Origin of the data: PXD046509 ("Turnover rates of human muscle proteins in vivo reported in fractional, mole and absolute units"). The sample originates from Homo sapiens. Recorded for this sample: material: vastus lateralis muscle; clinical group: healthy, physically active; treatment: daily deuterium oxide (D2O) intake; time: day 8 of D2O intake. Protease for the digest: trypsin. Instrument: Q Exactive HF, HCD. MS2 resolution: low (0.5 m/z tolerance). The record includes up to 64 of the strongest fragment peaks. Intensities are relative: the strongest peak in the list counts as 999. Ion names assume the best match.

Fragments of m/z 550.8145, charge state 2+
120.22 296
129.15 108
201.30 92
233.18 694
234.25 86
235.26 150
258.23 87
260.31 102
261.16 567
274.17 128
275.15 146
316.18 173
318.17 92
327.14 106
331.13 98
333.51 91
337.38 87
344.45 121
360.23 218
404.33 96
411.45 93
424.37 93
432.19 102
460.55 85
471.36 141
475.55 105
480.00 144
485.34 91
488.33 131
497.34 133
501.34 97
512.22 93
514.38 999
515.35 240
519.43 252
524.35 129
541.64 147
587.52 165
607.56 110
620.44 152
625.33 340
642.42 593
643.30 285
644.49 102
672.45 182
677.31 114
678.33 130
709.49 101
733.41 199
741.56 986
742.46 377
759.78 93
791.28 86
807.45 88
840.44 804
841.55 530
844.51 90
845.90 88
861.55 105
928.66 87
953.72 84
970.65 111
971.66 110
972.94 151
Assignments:
ion	m/z
a2	233.18
b2	261.16
b3	360.23
y4-NH3	497.34
y4	514.38
y4 13C	515.35
b5	587.52
y5	642.42
y5 13C	643.30
y6	741.56
y6 13C	742.46
y7	840.44
y7 13C	841.55
y8	953.72
Best match: FLVVQPQNR
How sure: firm, 99%
Chemical formula: C50H81N15O13
Source protein: Phosphorylase b kinase gamma catalytic chain, skeletal muscle/heart isoform (PHKG1, Q16816)
Location: 268-276
Species: Homo sapiens